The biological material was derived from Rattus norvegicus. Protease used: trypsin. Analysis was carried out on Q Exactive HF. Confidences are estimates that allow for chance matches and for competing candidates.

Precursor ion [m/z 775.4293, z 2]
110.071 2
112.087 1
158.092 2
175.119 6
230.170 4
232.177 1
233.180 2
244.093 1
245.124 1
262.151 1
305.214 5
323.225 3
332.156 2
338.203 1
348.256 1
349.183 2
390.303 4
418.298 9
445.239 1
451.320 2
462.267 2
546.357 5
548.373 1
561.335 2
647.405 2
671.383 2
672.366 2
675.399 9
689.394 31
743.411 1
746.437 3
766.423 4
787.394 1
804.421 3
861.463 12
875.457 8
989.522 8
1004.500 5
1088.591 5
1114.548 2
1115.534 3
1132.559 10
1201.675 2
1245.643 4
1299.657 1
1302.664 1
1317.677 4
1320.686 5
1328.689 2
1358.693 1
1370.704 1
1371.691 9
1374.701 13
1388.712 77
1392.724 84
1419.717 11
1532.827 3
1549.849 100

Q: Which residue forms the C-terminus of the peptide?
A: The residue is arginine (R).

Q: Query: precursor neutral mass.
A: A neutral mass of 1548.844 Da follows from (m/z − 1.00728) × 2.

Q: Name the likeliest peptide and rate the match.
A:
1) [+304.2071]-LQEADQVLSSR (confident, 99%)

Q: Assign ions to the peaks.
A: 112.087 -> immonium R-17; 158.092 -> y_1-17; 175.119 -> y_1; 245.124 -> y_2-17; 262.151 -> y_2; 305.214 -> intact tag; 332.156 -> y_3-17; 349.183 -> y_3; 390.303 -> a_1; 418.298 -> b_1; 445.239 -> y_4-17; 462.267 -> y_4; 546.357 -> b_2; 561.335 -> y_5; 647.405 -> a_3; 671.383 -> y_6-18; 672.366 -> y_6-17; 675.399 -> b_3; 689.394 -> y_6; 746.437 -> b_4; 766.423 -> precursor-18^2; 787.394 -> y_7-17; 804.421 -> y_7; 861.463 -> b_5; 875.457 -> y_8; 989.522 -> b_6; 1004.500 -> y_9; 1088.591 -> b_7; 1114.548 -> y_10-18; 1115.534 -> y_10-17; 1132.559 -> y_10; 1201.675 -> b_8; 1549.849 -> precursor

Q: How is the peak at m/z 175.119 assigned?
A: m/z 175.119 is labelled y_1, which refers to the last residue (R), charge 1+.